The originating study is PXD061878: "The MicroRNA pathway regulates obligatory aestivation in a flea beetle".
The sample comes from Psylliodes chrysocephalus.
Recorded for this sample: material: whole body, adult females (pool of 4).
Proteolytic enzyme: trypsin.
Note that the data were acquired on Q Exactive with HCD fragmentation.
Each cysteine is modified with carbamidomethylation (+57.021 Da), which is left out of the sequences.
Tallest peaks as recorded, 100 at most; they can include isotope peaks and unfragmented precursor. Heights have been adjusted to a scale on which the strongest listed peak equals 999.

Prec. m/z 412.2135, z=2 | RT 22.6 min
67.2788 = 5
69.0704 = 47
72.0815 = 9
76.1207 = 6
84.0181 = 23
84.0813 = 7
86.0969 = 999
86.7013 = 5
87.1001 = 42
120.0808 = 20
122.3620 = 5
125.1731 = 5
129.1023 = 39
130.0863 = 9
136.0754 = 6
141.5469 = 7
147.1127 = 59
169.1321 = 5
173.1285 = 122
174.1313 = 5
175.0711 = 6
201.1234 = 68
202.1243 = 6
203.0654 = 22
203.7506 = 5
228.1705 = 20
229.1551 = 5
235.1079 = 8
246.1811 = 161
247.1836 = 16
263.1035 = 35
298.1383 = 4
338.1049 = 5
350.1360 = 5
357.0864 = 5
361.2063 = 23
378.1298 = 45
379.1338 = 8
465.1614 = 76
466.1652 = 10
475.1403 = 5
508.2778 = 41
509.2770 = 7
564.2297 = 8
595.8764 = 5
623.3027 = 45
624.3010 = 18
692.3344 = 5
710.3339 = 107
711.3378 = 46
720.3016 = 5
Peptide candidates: {"ISDFDVK": 0.99}
Share of listed intensity explained: 93%; Bonds covered: 6 of 6; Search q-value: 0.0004; Protein: Multifunctional fusion protein (PSYICH_LOCUS15693, A0A9P0GGQ2); Organism: Psylliodes chrysocephalus; Neutral mass: 822.412 Da; Residues whose order the peaks leave open: none
Interpreted peaks: immonium V at 72.0815 | immonium K-NH3 at 84.0813 | immonium L/I at 86.0969 | immonium L/I 13C at 87.1001 | immonium F at 120.0808 | y1-H2O at 129.1023 | y1-NH3 at 130.0863 | y1 at 147.1127 | a2 at 173.1285 | a2 13C at 174.1313 | internal SD-CO at 175.0711 | b2 at 201.1234 | b2 13C at 202.1243 | internal SD at 203.0654 | y2-H2O at 228.1705 | y2-NH3 at 229.1551 | internal DF-CO at 235.1079 | y2 at 246.1811 | y2 13C at 247.1836 | internal DF at 263.1035 | b3-H2O at 298.1383 | internal SDF at 350.1360 | y3 at 361.2063 | internal DFD at 378.1298 | internal DFD 13C at 379.1338 | internal SDFD at 465.1614 | internal SDFD 13C at 466.1652 | y4 at 508.2778 | y4 13C at 509.2770 | y5 at 623.3027 | y5 13C at 624.3010 | y6 at 710.3339 | y6 13C at 711.3378